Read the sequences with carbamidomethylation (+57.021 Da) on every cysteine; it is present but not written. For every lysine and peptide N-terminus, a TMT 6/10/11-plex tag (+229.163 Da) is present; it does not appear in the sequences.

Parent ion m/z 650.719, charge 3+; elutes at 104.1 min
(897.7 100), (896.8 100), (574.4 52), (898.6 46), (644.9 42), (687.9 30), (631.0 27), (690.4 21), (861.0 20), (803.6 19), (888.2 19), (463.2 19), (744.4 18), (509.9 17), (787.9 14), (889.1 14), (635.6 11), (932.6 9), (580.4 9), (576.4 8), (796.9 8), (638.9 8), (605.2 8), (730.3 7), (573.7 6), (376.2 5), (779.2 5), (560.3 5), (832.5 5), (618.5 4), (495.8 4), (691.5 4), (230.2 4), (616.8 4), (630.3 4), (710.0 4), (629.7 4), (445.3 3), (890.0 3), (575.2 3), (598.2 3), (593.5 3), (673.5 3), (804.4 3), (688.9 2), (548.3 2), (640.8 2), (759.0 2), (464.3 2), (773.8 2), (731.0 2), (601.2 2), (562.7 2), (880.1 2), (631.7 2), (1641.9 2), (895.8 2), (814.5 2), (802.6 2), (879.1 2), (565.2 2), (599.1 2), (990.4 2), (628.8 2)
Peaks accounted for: 376.2: y1, 463.2: y2, 464.3: y2 isotope, 509.9: b6^2, 574.4: b7^2, 576.4: y3, 631.0: b8^2, 644.9: precursor-H2O^3, 673.5: y4-NH3, 687.9: b9^2, 690.4: y4, 691.5: y4 isotope, 710.0: y8^2, 744.4: b10^2 or y9-H2O^2, 787.9: b11^2, 803.6: y5, 832.5: y11^2, 932.6: y6
Candidates, best first:
1) GGTSKEEINLSK (near certain, 99%)
Mods: only the fixed ones
Chemical formula: C76[13C]12H151N18[15N]3O27
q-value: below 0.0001
Observed mass: 1949.135 Da
Stretches of unproven order: G2-S4, K5-E6

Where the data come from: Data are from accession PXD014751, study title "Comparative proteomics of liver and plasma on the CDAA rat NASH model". The analysed material came from Rattus norvegicus. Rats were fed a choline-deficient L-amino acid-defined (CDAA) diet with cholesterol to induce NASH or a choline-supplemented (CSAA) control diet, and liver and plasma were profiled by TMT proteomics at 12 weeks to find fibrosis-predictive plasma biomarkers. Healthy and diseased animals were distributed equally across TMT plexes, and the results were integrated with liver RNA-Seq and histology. The sample: strain: Han Wistar (RjHan:WI); time: 12 weeks on diet; diet: CDAA and CSAA animals mixed in one TMT plex. The proteins had been digested by trypsin. MS instrument: Orbitrap Fusion Lumos | fragmentation: CID. Fragment masses are of low resolution, good to about 0.5 m/z.